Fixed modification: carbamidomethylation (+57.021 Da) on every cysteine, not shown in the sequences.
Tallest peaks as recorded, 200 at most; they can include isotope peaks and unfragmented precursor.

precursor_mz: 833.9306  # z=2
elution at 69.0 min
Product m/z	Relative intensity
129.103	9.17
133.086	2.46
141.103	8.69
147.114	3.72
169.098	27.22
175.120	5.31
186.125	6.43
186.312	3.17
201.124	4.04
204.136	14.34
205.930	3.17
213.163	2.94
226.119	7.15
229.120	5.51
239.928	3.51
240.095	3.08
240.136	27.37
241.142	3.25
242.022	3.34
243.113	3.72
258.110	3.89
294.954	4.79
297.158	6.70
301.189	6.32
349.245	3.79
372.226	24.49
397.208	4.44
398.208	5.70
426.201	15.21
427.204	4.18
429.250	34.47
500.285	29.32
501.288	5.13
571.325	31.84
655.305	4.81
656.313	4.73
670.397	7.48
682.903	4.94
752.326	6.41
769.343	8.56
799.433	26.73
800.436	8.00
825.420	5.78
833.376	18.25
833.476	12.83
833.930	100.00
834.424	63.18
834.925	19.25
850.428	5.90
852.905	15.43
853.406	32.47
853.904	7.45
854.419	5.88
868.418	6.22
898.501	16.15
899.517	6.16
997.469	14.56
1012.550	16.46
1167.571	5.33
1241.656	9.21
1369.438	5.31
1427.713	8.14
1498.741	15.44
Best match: PAAGETQNVEVAAGPAGK
Certainty: very high
Modifications: none | Calculated monoisotopic mass: 1665.8322 Da | Matched intensity: 69% | Bond coverage: 14 of 17 | Protein match: Spliceosome associated factor 3, U4/U6 recycling protein (SART3, Q15020) | Location: 652-669 | Protein's organism: Homo sapiens | Precursor neutral mass: 1665.847 Da | Order not fixed by the main ion series: P1-A2, T6-Q7, P15-A16
Peak assignments:
147.114	y1
204.136	y2
372.226	y4
429.250	y5
500.285	y6
571.325	y7
670.397	y8
799.433	y9
898.501	y10
1012.550	y11
1241.656	y13
1427.713	y15
1498.741	y16
169.098	b2
240.136	b3
297.158	b4
426.201	b5
655.305	b7
769.343	b8
868.418	b9
997.469	b10
1167.571	b12
129.103	y1-H2O
186.125	y2-H2O
752.326	b8-NH3
141.103	a2
398.208	a5
825.420	p-NH3^2+
833.930	p^2+
201.124	internal VE-CO
226.119	internal AGP
229.120	internal VE
243.113	internal QN
258.110	internal AGE
241.142	b3 isotope
427.204	b5 isotope
501.288	y6 isotope
800.436	y9 isotope

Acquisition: The specimen is from Homo sapiens. Peptides were fragmented with HCD.